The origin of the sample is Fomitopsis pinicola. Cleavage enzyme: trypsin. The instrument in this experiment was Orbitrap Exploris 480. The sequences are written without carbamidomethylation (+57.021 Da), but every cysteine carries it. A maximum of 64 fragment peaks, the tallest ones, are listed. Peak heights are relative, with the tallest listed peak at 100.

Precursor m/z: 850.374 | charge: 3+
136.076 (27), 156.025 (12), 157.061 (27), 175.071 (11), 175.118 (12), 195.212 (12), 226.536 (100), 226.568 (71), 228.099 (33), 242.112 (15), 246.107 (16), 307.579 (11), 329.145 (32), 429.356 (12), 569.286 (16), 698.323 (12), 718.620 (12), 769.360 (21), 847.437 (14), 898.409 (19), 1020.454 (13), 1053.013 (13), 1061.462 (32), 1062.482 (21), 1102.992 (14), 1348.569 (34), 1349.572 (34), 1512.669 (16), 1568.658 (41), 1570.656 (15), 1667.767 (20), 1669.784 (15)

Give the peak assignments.
y1 +R 175.118, y4 +EHQ 569.286, y5 +E 698.323, y6 +A 769.360, y7 +E 898.409, y8 +Y 1061.462, y11 +SAE 1348.569, y13 +GY 1568.658, y18++ 1020.454, b2 +SS 175.071, b3 +A 246.107, b2-H2O 157.061, b3-H2O 228.099, b4-H2O 329.145, immonium Y 136.076, y11 iso1 1349.572

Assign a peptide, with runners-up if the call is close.
SSATYGSDIVGYSAEYEAEEHQR, probability 0.99

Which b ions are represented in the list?
b2 and b3.